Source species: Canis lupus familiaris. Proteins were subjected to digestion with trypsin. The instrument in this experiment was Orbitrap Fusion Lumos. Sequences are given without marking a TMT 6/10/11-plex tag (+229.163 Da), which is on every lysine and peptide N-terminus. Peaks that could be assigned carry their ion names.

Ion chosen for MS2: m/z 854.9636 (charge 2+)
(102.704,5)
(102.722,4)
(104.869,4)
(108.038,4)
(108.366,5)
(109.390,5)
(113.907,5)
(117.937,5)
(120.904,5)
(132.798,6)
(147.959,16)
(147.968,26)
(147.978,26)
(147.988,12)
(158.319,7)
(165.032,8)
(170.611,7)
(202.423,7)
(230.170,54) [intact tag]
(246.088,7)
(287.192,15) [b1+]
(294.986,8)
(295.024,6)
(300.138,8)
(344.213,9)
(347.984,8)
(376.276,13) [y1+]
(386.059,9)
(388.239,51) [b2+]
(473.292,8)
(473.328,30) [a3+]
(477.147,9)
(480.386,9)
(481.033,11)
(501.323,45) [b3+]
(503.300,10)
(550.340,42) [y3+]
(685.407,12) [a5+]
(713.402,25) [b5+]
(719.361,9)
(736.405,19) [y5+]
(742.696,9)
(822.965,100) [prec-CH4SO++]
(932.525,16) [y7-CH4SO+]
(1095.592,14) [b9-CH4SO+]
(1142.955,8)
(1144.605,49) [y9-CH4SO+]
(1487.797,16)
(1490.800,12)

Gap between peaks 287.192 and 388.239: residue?
A gap of 101.047 fits threonine (T), residue mass 101.048.

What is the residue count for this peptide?
Residue count: 12.

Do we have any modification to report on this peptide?
Yes, report oxidation on M6.

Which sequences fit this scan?
* GTIPDM[Oxidation]IADSSK - 0.99

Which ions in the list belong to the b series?
b1, b2, b3 and b5.

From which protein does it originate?
NEDD8-activating enzyme E1 regulatory subunit (NAE1, A0A8C0T7P5), residues 330 to 341.